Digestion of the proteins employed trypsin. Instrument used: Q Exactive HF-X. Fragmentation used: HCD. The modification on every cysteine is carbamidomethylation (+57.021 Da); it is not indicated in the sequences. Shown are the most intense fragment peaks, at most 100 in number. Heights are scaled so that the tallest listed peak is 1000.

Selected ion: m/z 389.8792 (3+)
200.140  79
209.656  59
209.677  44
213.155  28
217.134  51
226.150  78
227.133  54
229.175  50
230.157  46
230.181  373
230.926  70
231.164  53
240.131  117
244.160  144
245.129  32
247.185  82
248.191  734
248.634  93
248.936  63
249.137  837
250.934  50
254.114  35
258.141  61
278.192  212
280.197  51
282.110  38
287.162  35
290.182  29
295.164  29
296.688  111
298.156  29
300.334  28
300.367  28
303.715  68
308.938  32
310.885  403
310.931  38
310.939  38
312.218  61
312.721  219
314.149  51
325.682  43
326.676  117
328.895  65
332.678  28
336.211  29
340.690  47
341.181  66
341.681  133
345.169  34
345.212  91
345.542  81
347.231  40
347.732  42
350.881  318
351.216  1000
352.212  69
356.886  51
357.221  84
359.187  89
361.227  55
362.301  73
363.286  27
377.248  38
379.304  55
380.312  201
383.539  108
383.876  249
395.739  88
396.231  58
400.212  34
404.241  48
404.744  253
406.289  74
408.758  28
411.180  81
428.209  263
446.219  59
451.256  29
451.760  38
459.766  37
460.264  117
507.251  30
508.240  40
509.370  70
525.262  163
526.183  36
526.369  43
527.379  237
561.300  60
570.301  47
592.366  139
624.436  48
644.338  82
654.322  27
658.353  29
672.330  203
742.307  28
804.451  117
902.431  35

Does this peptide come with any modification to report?
Yes, the peptide has a SILAC label on K2, phosphorylation on S4, a SILAC label on K7 and a SILAC label on K9.

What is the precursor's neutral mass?
Taking the proton mass 1.00728 off the m/z and then multiplying by 3 gives 1166.616 Da.

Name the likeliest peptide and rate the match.
* EK[Label:2H(4)]DS[Phospho]PFK[Label:2H(4)]PK[Label:2H(4)] (99%)

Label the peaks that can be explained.
248.191 y2, 230.181 y2-H2O, 404.744 y7-H3PO4++, 383.876 parent-H2O+++, 527.379 y4, 312.721 y5++, 380.312 y3, 244.160 b2-H2O, 460.264 b8-H3PO4++, 359.187 b3-H2O, 357.221 parent-H3PO4+++, 362.301 y3-H2O, 509.370 y4-H2O, 446.219 b4-H3PO4, 231.164 y2-NH3, 624.436 y5, 347.231 y6-H3PO4++, 377.248 int. PFK[Label:2H(4)], 526.183 b4-H2O, 902.431 b7-H2O, 363.286 y3-NH3

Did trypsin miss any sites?
No missed cleavages.

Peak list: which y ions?
y2, y3, y4 and y5.